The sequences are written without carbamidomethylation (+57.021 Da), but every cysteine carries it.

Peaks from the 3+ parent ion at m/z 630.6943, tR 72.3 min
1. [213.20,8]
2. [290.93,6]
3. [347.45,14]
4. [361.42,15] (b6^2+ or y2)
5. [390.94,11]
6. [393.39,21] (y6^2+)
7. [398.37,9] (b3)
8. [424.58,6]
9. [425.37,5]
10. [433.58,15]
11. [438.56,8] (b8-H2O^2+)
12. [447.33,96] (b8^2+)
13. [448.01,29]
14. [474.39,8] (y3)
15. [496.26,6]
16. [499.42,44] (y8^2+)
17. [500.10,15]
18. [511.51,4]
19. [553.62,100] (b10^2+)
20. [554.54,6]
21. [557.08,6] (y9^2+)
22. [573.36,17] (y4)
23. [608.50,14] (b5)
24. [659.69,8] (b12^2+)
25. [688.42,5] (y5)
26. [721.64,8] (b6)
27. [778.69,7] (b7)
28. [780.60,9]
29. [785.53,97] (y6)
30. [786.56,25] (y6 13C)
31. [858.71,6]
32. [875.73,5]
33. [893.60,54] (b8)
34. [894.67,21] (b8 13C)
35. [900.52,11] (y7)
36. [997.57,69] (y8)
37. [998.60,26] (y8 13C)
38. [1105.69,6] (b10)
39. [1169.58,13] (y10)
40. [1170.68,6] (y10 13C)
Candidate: RKIPIIGDPDPDVLWR
Probability: 99%
Chemical formula: C87H140N24O23
Precursor mass error: +4.6 ppm
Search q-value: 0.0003
Measured neutral mass: 1889.061 Da

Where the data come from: Bacteroid proteomes of near isogenic Rhizobium leguminosarum strains were compared between pea nodules (bv. viciae A34) and common bean nodules (bv. phaseoli 4292). Absolute protein abundance was measured with a Hi3 spike-in standard, using three biological replicates each run three times. The sample: material: root nodule bacteroids. The digestion used trypsin. MS instrument: LTQ Orbitrap | fragmentation: CID. Fragment masses are of low resolution, good to about 0.5 m/z.